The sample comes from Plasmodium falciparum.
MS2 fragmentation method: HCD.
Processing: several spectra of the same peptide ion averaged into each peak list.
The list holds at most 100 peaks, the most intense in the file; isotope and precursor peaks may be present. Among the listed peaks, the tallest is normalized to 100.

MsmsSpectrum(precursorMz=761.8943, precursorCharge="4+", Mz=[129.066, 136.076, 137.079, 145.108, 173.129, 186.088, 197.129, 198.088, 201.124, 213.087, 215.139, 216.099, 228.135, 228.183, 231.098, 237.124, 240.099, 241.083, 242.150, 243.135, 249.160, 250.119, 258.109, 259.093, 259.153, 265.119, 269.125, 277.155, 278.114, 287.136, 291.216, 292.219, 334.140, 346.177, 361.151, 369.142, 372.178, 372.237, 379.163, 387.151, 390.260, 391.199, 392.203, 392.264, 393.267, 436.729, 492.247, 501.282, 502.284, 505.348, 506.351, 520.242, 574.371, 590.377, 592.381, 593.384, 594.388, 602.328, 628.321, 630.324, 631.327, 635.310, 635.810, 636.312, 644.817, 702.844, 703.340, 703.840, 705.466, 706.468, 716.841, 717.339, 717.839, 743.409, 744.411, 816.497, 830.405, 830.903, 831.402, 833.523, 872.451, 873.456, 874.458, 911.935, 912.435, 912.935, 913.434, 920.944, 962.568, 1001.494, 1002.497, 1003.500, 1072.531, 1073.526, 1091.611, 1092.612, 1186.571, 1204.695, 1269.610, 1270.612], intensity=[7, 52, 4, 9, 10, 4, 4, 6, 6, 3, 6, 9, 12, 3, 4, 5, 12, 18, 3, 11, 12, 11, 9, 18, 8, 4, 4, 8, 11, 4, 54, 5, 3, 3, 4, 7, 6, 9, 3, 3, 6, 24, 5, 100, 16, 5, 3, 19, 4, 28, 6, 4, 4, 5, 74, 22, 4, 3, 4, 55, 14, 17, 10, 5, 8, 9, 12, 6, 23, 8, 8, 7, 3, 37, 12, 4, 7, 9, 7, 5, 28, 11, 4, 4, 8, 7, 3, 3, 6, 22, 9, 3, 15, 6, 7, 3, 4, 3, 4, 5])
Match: [iTRAQ4plex]-NLEEIEEANTYINYLEEQLSITK[iTRAQ4plex] (confidence 99%)
Chemical formula: C129[13C]6H214N30[15N]2O47 | Intensity explained: 85% | Order not fixed by the main ion series: T10-Y14
Peak annotations: y1 (291.22) | y2 (392.26) | y3 (505.35) | y4 (592.38) | y5 (705.47) | y6 (833.52) | y7 (962.57) | y8 (1091.61) | y9 (1204.70) | b1 (259.15) | b2 (372.24) | b3 (501.28) | b4 (630.32) | b5 (743.41) | b6 (872.45) | b7 (1001.49) | b8 (1072.53) | b9 (1186.57) | y4-H2O (574.37) | y6-NH3 (816.50) | b10-H2O (1269.61) | a4 (602.33) | internal LS-CO (173.13) | internal AN (186.09) | internal IT-H2O (197.13) | internal NT-H2O (198.09) | internal LS (201.12) | internal IT (215.14) | internal NT (216.10) | internal IN (228.14) | internal EE-CO (231.10) | internal TY-CO (237.12) | internal EQ-H2O (240.10) | internal EE-H2O (241.08) | internal QL (242.15) | internal LE (243.14) | internal YI-CO (249.16) | internal NY-CO (250.12) | internal EQ (258.11) | internal EE (259.09) | internal TY (265.12) | internal ANT-H2O (269.13) | internal YI (277.16) | internal NY (278.11) | internal ANT (287.14) | internal NTY-H2O (361.15) | internal EEQ-H2O (369.14) | internal LEE (372.18) | internal NTY (379.16) | internal EEQ (387.15) | internal YIN (391.20) | internal NTYI (492.25) | internal NYLE (520.24) | Imm-Y (136.08) | cleaved tag (145.11) | Imm-Y isotope (137.08) | y1 isotope (292.22) | internal YIN isotope (392.20) | y2 isotope (393.27) | b3 isotope (502.28) | y3 isotope (506.35) | y4 isotope (593.38) | y4 2nd isotope (594.39) | b4 isotope (631.33) | y5 isotope (706.47) | b5 isotope (744.41) | b6 isotope (873.46) | b6 2nd isotope (874.46) | b7 isotope (1002.50) | b7 2nd isotope (1003.50) | b8 isotope (1073.53) | y8 isotope (1092.61) | b10-H2O isotope (1270.61)